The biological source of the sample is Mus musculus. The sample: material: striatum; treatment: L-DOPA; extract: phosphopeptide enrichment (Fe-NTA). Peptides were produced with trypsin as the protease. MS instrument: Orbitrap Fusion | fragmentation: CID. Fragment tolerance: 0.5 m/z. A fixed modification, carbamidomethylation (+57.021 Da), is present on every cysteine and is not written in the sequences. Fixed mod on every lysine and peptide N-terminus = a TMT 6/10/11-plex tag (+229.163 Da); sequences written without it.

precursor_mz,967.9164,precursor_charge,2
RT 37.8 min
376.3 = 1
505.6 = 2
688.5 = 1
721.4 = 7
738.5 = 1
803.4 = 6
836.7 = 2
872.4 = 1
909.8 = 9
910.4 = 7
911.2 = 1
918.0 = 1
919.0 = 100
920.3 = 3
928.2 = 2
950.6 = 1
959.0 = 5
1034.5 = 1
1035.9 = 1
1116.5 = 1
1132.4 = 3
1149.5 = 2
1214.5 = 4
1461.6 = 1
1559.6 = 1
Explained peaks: 376.3 is y(1) | 721.4 is y(4) | 1132.4 is y(7) | 803.4 is b(5) | 1214.5 is b(8) | 1559.6 is b(11) | 1034.5 is y(7)-H3PO4 | 1149.5 is y(8)-H3PO4 | 872.4 is b(6)-H3PO4 | 1116.5 is b(8)-H3PO4 | 1461.6 is b(11)-H3PO4 | 919.0 is parent-H3PO4++ | 959.0 is parent-H2O++
Candidates: {"NSQEDS[Phospho]EDSEEK": "99%"}
Monoisotopic mass: 1933.8196 Da | Precursor mass error: -0.7 ppm | Share of listed intensity explained: 81% | Backbone bonds with an ion: 3 of 11 | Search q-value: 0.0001 | From protein: Nuclear ubiquitous casein and cyclin-dependent kinase substrate 1 (Nucks1, Q80XU3) | Protein positions: 53-64 | Order taken from the database: N1-D5, S6-D8, S9-E11